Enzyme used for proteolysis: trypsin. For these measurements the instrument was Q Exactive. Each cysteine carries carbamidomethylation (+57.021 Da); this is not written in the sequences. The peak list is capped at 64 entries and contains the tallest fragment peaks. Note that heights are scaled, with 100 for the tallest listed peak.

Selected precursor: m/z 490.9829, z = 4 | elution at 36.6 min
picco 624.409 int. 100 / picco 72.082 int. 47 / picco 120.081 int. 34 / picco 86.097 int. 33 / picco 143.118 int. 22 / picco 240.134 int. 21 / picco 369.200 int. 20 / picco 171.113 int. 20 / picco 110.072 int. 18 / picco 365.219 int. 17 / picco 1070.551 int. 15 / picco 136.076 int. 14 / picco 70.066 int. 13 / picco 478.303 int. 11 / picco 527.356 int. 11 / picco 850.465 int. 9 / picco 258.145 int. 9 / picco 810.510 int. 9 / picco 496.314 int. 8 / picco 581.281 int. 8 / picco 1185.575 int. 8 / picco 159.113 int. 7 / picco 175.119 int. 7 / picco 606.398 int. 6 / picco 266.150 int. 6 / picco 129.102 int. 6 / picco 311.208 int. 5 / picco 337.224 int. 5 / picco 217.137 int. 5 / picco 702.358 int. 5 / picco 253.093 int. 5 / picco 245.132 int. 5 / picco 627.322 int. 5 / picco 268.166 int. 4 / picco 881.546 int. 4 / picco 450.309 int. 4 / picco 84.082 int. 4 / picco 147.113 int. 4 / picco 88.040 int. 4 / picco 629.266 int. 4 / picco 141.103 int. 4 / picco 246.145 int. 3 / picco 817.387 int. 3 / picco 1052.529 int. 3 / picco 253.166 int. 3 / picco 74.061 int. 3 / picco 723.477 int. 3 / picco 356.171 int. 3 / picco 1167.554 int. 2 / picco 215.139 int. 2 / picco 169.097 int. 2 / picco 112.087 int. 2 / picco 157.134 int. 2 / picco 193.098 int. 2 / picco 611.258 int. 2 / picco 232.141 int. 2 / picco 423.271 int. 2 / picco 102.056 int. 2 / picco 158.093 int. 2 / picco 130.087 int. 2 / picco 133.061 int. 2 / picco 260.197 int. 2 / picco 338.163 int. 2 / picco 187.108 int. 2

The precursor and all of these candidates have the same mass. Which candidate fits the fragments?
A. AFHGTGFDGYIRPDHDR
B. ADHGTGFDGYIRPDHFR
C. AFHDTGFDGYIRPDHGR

Best fit: C
Matched b and y fragment ions: 2 for A, 1 for B and 9 for C.

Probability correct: 99%
Peaks accounted for:
ion	m/z
immonium P	70.07
immonium T	74.06
immonium L/I	86.10
immonium D	88.04
immonium H	110.07
immonium R-NH3	112.09
immonium F	120.08
immonium Y	136.08
y1-NH3	158.09
y1	175.12
y2	232.14
b3-H2O	338.16
b3	356.17
y3	369.20
y5	581.28
b6-H2O	611.26
b6	629.27
y7	850.47
y9	1070.55
y10	1185.58
Probable co-eluting peptide: VASVPPAVLK (2+, m/z 490.81): y1 147.11, b2 171.11, b3 258.15, y2 260.20, y5 527.36, y6 624.41, y7 723.48, y8 810.51, y9 881.55